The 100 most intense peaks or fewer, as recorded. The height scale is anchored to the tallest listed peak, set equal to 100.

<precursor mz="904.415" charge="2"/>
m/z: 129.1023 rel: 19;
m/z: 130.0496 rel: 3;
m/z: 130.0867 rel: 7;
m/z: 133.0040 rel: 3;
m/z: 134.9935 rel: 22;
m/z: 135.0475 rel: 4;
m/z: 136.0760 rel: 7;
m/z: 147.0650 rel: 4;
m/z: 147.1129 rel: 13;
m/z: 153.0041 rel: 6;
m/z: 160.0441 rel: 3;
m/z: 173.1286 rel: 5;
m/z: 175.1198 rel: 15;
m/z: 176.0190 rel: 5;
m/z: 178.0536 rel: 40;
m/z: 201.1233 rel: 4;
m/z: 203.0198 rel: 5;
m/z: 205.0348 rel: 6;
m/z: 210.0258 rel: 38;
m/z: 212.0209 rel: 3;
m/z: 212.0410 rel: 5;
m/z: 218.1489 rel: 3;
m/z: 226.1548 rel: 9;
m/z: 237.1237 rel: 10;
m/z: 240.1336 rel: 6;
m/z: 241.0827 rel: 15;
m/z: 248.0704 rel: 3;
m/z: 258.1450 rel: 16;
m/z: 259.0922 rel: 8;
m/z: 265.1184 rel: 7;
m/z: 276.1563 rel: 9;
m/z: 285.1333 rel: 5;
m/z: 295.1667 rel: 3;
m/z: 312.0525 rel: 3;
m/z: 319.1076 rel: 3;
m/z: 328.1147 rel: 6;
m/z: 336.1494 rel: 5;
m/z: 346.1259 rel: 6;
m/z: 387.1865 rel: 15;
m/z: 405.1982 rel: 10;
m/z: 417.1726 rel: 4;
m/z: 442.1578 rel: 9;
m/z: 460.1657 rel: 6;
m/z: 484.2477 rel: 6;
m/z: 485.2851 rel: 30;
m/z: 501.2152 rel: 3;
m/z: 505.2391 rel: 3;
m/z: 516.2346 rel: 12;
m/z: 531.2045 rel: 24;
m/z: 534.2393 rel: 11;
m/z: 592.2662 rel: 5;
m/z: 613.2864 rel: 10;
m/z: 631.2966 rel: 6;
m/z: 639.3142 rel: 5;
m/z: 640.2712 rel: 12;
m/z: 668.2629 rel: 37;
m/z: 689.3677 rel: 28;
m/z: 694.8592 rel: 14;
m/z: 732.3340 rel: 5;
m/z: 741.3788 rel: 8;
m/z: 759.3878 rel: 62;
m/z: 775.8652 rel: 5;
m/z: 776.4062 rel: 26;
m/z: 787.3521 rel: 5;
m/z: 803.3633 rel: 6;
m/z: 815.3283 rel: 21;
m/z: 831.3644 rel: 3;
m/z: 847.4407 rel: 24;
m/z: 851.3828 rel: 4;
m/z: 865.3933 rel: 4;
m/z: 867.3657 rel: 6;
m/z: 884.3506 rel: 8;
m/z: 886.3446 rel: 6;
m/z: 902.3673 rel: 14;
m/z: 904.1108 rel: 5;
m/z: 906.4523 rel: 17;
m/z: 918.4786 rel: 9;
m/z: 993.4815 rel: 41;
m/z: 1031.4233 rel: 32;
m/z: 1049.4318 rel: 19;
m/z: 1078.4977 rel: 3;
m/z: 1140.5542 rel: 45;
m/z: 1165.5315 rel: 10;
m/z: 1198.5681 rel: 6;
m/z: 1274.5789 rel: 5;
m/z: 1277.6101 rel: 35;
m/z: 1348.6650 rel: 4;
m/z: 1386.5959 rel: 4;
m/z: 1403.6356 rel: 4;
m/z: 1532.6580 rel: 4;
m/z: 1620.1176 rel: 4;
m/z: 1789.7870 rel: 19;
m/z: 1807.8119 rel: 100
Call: [+42.0106]-SESNAHFSFPKEEEK - high, 90%
Modifications: acetylation on the N-terminus
Elemental formula: C79H114N20O29
Backbone bonds with an ion: 13 of 14
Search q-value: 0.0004
Neutral mass: 1806.815 Da
Marked peaks: 129.10: y(1)-H2O, 130.05: b(1), 130.09: y(1)-NH3, 147.11: y(1), 226.15: PK internal, 241.08: b(2)-H2O, 258.15: y(2)-H2O, 259.09: b(2), 276.16: y(2), 285.13: HF internal, 328.11: b(3)-H2O, 346.13: b(3), 387.19: y(3)-H2O, 405.20: y(3), 442.16: b(4)-H2O, 460.17: b(4), 516.23: y(4)-H2O, 531.20: b(5), 534.24: y(4), 613.29: PKEEE internal, 639.31: y(10)^2, 640.27: a(6), 668.26: b(6), 741.38: y(6)-H2O, 759.39: y(6), 815.33: b(7), 831.36: b(14)^2, 884.35: b(8)-H2O, 902.37: b(8), 906.45: y(7), 993.48: y(8), 1031.42: b(9)-H2O, 1049.43: b(9), 1140.55: y(9), 1274.58: b(11), 1277.61: y(10), 1348.67: y(11), 1386.60: b(12)-NH3, 1403.64: b(12), 1532.66: b(13), 1807.81: parent

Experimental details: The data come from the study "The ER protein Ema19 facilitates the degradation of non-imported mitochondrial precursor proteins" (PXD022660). The study's record names Chlamydomonas reinhardtii and Saccharomyces cerevisiae. Sample conditions: material: cell lysate; medium: full medium with 2% glucose; extract: GFP-Trap co-immunoprecipitation, on-bead tryptic digest. The peptides come from proteins digested with trypsin. These spectra were measured on Q Exactive HF. These are deconvoluted peaks, so an ion of higher charge, the precursor included, can appear at its 1+ m/z.